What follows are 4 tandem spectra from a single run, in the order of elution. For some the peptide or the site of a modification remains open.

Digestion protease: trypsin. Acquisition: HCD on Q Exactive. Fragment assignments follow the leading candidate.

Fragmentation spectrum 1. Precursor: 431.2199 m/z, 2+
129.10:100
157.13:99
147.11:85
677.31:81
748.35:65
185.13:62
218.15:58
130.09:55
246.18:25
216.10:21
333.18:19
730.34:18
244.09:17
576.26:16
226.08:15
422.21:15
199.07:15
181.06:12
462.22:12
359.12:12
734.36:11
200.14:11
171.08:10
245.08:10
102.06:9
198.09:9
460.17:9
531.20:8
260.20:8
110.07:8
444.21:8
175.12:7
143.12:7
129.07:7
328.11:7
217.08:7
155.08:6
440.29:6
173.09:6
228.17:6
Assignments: y1 = 147.11; y2 = 218.15; y3 = 333.18; y4 = 462.22; y5 = 576.26; y6 = 677.31; y7 = 748.35; b2 = 185.13; y1-H2O = 129.10; y1-NH3 = 130.09; y2-H2O = 200.14; y4-H2O = 444.21; y7-H2O = 730.34; a2 = 157.13; parent-H2O^2 = 422.21; int. AT-H2O = 155.08; int. AT = 173.09; int. TN-H2O = 198.09; int. TN = 216.10; int. ED-CO = 217.08; int. NE-H2O = 226.08; int. NE = 244.09; int. ED = 245.08; int. NED = 359.12; int. TNED = 460.17; imm. E = 102.06
Possible sequences:
1. IATNEDAK, high, 99%
Monoisotopic mass: 860.4240 Da
Intensity explained: 86%
Cleavages seen: 7 of 7
Residues the ladder does not order: none

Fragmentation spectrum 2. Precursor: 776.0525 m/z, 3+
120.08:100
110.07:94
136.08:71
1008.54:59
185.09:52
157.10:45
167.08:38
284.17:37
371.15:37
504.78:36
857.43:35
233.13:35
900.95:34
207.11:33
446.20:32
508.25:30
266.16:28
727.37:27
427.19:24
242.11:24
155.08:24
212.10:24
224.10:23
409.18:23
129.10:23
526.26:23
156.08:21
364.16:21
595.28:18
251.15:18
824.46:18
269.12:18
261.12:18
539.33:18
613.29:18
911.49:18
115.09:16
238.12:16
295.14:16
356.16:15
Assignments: y2 = 284.17; y5 = 539.33; y10 = 1008.54; y10^2 = 504.78; y14^2 = 727.37; y16^2 = 857.43; y17^2 = 900.95; b3 = 212.10; b4 = 269.12; b5 = 356.16; b6 = 427.19; b7 = 526.26; b8 = 613.29; y1-H2O = 129.10; y2-H2O = 266.16; b6-H2O = 409.18; b7-H2O = 508.25; b8-H2O = 595.28; int. GP = 155.08; int. SP-CO = 157.10; int. SP-H2O = 167.08; int. SP = 185.09; int. PGS-H2O = 224.10; int. PY-CO = 233.13; int. PGS = 242.11; int. LH = 251.15; int. PY = 261.12; int. VSS(-h2o)D = 371.15; int. PSFN = 446.20; imm. H = 110.07; imm. F = 120.08; imm. Y = 136.08
Possible sequences:
1. GGPGSAVSPYPSFNVSS(-h2o)DVAALHK, very low, 15%
2. GGPGSAVSPYPSFNVS(-h2o)SDVAALHK, very low, 15%
3. GGPGSAVSPYPSFNVSSD(-h2o)VAALHK, very low, 5%

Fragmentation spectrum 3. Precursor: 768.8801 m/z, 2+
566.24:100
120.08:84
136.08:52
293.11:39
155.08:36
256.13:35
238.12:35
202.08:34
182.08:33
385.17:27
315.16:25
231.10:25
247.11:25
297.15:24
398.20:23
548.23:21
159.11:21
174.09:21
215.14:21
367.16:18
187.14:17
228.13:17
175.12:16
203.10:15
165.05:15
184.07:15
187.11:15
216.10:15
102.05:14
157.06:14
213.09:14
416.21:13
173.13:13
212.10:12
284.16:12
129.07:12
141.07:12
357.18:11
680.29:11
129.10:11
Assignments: y1 = 182.08; y5 = 566.24; y6 = 680.29; b2 = 202.08; b3 = 315.16; b4 = 416.21; y2-H2O = 293.11; y5-H2O = 548.23; b2-H2O = 184.07; b3-H2O = 297.15; b4-H2O = 398.20; a2 = 174.09; int. PG = 155.08; int. IT-CO = 187.14; int. TE-CO = 203.10; int. NP = 212.10; int. TE-H2O = 213.09; int. IT = 215.14; int. TN = 216.10; int. NL = 228.13; int. TE = 231.10; int. PGT-H2O = 238.12; int. PGT = 256.13; int. PGTE = 385.17; imm. E = 102.05; imm. Y = 136.08
Possible sequences:
1. NSITLTNLNPGTEY, fairly high, 90%
Monoisotopic mass: 1535.7468 Da
Intensity explained: 71%
Cleavages seen: 6 of 13
Residues the ladder does not order: N1-S2, L5-L8, P10-E13

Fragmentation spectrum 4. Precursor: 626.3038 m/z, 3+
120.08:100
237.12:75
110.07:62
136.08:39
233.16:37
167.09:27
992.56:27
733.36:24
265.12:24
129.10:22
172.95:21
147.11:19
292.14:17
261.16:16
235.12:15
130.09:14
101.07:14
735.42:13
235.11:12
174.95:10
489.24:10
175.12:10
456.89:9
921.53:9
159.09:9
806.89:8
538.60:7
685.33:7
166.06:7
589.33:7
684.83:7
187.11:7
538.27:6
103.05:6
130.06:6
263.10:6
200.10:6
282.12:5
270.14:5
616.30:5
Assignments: y1 = 147.11; y6 = 589.33; y11^2 = 616.30; y12^2 = 684.83; y13^2 = 733.36; y13^3 = 489.24; y14^2 = 806.89; b2 = 265.12; y1-H2O = 129.10; y1-NH3 = 130.09; a2 = 237.12; int. VS = 187.11; int. AQ = 200.10; int. FD-CO = 235.11; int. PH = 235.12; int. FD = 263.10; int. SH(cam) = 282.12; imm. Q = 101.07; imm. H = 110.07; imm. F = 120.08; imm. Y = 136.08; y12^2 iso1 = 685.33
Possible sequences:
1. TYFPHFDVSH(cam)GSAQVK, very low, 35%